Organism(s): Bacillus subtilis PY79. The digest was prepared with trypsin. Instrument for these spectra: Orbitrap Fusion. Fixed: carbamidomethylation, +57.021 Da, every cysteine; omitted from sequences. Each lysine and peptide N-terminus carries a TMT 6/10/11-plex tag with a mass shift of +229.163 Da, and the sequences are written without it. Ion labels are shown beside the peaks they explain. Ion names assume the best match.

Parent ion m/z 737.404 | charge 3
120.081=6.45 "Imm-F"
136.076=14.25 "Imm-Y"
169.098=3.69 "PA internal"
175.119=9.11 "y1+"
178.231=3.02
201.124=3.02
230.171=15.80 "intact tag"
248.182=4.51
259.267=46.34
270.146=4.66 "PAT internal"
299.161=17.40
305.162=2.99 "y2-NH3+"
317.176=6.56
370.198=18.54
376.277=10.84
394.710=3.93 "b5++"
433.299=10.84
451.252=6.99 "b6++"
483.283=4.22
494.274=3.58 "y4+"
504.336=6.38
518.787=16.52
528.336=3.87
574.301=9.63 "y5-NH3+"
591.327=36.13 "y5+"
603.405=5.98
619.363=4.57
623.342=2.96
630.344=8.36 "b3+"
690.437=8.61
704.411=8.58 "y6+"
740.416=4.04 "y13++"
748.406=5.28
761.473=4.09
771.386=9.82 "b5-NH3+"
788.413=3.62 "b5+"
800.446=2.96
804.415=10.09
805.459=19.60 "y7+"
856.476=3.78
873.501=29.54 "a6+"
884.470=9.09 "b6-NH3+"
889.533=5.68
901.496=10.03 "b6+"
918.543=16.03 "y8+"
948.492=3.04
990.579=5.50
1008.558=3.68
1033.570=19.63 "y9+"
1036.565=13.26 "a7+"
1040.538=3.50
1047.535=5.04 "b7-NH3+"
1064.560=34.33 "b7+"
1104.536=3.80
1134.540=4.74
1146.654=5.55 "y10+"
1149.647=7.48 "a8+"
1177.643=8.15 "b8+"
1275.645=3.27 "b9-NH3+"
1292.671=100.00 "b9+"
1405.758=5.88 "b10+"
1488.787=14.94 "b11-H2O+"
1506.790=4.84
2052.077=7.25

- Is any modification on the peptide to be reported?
  Negative.

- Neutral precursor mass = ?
  The calculation (m/z − 1.00728) × 3 returns 2209.190 Da.

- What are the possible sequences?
  ERDTGLYIDITIPATFR
Reliability: 99%

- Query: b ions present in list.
  b3, b5, b6, b7, b8, b9 and b10.

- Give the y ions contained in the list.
  y1, y4, y5, y6, y7, y8, y9, y10 and y13.

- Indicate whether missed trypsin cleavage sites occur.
  Missed cleavage count: 1; located after R2.

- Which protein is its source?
  Uncharacterized protein YpqA (ypqA, P50836), residues 57 to 73.